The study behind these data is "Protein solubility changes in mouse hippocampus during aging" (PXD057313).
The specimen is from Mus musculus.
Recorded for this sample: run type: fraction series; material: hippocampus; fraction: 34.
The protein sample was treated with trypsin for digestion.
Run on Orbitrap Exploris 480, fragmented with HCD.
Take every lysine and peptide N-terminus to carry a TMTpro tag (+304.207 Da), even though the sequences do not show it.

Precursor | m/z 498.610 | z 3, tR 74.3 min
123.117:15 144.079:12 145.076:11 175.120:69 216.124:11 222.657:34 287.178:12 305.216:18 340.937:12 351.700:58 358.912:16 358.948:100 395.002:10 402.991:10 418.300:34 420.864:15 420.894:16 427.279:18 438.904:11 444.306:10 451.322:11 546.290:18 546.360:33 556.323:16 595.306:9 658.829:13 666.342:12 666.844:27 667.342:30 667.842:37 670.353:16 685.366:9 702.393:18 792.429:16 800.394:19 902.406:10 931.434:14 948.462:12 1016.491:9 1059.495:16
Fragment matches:
mz,ion
175.120,y1+ +R
444.306,y3+ +LR
222.657,y3++
287.178,y4++ +E
702.393,y5+ +E
351.700,y5++
948.462,y7+ +MD
418.300,b1+ +L
546.360,b2+ +Q
792.429,b4+ +MD
427.279,y3-NH3+
556.323,y4-NH3+
685.366,y5-NH3+
800.394,y6-NH3+
931.434,y7-NH3+
1059.495,y8-NH3+
305.216,cleaved tag
Suggested sequence: LQMDEELRR
P(correct): 99%
PTMs: only the fixed ones | Monoisotopic mass: 1492.7993 Da | Share of listed intensity explained: 49% | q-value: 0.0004 | Source protein: Genetic suppressor element 1 (Gse1, Q3U3C9) | Species: Mus musculus